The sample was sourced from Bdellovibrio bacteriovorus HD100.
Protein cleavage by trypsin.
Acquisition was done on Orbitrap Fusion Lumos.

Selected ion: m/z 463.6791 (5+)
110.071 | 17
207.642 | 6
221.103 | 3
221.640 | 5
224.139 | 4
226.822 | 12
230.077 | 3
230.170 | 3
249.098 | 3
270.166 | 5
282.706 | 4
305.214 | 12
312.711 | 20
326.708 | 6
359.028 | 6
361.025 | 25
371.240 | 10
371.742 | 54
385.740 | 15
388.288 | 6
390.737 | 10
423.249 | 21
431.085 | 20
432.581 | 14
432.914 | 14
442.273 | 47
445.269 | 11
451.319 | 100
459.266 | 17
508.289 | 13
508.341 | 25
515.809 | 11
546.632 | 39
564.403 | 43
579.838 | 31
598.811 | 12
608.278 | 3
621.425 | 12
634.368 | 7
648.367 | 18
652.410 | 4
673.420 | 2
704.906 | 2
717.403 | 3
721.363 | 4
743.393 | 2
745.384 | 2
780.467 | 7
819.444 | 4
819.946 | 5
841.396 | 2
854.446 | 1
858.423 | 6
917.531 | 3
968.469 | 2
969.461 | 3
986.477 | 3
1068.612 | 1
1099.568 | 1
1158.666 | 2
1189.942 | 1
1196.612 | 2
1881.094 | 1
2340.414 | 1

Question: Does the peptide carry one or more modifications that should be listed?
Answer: Yes. Present: a TMTpro tag on the N-terminus and a TMTpro tag on K14.

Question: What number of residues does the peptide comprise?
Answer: Its length is 14 residues.

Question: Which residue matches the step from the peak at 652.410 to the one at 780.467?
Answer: A gap of 128.057 fits glutamine (Q), residue mass 128.059.

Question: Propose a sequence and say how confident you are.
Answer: [+304.2071]-HPLQHIQHLNDILK[+304.2071] - 99%

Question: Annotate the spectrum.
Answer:
mz,ion
110.071,imm H
221.640,b1^2
230.077,internal ND
270.166,b2^2
282.706,y2^2
305.214,whole tag
326.708,b3^2
390.737,b4^2
432.581,b8^3
432.914,b8^3 iso1
442.273,b1
445.269,y5-17^2
451.319,y1
459.266,b5^2
508.289,b10^3
515.809,b6^2
546.632,b11^3
564.403,y2
579.838,b7^2
634.368,y8-17^2
648.367,b8^2
652.410,b3
704.906,b9^2
717.403,internal PLQHIQ
780.467,b4
819.444,b11^2
819.946,b11^2 iso1
917.531,b5
1158.666,b7

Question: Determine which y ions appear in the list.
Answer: y1 and y2.

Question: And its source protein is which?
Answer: HD-GYP domain-containing protein (Bd1817, Q6MM30), residues 293 to 306.